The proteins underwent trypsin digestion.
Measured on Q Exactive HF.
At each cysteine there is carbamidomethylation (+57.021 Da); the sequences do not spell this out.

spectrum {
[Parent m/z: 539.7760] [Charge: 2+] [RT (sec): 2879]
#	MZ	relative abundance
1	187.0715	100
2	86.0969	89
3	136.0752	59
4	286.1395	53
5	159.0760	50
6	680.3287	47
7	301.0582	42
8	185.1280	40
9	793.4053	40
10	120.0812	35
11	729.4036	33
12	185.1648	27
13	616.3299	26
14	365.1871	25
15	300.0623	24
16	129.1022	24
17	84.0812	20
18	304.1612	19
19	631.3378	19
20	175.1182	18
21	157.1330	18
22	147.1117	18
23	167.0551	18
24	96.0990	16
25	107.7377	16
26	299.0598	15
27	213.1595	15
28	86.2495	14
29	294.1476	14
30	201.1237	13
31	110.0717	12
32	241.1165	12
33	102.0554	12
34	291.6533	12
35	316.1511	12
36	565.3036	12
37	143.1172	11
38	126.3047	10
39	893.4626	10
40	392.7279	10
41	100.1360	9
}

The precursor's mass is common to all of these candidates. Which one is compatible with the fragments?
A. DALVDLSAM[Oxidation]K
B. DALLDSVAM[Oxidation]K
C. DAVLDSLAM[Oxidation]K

Candidate C. Series b and y, matched ions: 6 for A, 4 for B and 8 for C.

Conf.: almost certain
Fragment annotation:
- b2+, 187.0715
- immonium L/I, 86.0969
- b3+, 286.1395
- a2+, 159.0760
- y6+, 680.3287
- LA internal, 185.1280
- y7+, 793.4053
- VL-CO internal, 185.1648
- y6-CH4SO+, 616.3299
- y3+, 365.1871
- y1-H2O+, 129.1022
- immonium K-NH3, 84.0812
- LA-CO internal, 157.1330
- y1+, 147.1117
- VL internal, 213.1595
- y2+, 294.1476
- SL internal, 201.1237
- LDS internal, 316.1511
- y5+, 565.3036